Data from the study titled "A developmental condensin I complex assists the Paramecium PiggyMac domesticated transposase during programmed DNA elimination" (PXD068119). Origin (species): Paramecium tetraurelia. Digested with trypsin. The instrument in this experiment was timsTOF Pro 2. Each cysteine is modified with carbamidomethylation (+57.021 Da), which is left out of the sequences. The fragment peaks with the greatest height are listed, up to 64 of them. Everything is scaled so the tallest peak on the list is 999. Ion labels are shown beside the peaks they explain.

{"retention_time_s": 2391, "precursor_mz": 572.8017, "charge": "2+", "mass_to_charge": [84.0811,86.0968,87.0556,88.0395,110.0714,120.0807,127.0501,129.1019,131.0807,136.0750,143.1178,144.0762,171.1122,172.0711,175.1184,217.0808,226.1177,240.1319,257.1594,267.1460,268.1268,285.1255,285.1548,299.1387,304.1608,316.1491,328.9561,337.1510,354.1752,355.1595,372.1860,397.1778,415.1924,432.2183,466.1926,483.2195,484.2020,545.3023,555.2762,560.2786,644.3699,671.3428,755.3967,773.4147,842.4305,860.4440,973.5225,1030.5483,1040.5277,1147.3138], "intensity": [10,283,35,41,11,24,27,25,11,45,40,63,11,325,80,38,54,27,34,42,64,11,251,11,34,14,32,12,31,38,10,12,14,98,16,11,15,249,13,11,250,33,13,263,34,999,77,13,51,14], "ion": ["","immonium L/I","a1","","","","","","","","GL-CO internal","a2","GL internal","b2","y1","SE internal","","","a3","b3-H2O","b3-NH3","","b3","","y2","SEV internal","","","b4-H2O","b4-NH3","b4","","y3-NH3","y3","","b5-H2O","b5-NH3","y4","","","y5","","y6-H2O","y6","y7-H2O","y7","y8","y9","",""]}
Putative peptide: NGLSEVIQER - confident
Molecular formula: C47H81N15O18; Precursor mass error: +0.4 ppm; Explained intensity: 88%; Species: Paramecium tetraurelia; Order not shown by the fragments: none